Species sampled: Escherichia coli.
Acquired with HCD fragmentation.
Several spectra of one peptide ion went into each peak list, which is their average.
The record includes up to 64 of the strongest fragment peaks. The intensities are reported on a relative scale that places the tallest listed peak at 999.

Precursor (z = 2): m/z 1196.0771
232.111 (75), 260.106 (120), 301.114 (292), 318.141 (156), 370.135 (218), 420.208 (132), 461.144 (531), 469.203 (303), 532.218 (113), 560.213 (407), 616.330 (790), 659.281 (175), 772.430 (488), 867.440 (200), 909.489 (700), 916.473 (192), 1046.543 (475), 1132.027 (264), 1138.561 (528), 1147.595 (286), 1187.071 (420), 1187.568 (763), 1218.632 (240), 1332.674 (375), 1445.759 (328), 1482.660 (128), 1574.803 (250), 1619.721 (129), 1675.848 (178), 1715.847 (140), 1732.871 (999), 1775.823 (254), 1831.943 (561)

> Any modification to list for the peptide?
Yes. Modification(s): carbamidomethylation on C4.

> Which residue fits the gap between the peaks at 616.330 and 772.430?
The match is arginine (R): gap 156.100, residue mass 156.101.

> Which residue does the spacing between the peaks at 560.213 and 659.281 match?
A difference of 99.068 is observed; it matches valine (V), residue mass 99.068.

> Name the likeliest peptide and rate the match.
- DGQC[+57.0215]VVGTELNATHHRPVSEGK: 99%

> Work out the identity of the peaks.
y4	420.208
y6 +PV	616.330
y7 +R	772.430
y8 +H	909.489
y9 +H	1046.543
y10 +T	1147.595
y11 +A	1218.632
y12 +N	1332.674
y13 +L	1445.759
y14 +E	1574.803
y15 +T	1675.848
y16 +G	1732.871
y17 +V	1831.943
y17++	916.473
y21++	1138.561
b3 +DGQ	301.114
b4 +C[+57.0215]	461.144
b5 +V	560.213
b6 +V	659.281
b14	1482.660
b15 +H	1619.721
b16 +R	1775.823
y16-NH3	1715.847
a5	532.218
precursor-H2O++	1187.071
precursor-NH3++	1187.568
int. C[+57.0215]V-CO	232.111
int. C[+57.0215]V	260.106